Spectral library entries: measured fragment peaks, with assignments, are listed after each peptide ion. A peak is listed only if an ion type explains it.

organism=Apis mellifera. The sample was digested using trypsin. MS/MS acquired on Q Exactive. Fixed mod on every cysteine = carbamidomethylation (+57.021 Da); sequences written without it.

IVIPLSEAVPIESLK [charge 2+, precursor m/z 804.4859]
'129.103' '71' y1-H2O / '147.113' '9' y1 / '185.165' '50' a2 / '213.160' '75' b2 / '268.165' '64' internal-AVP / '498.252' '24' internal-PLSEA
'597.322' '14' internal-PLSEAV / '686.409' '100' y6 / '785.463' '10' y7 / '856.503' '16' y8 / '985.544' '13' y9 / '1072.598' '67' y10
'1185.653' '17' y11 / '1282.715' '51' y12
Certainty: 0.99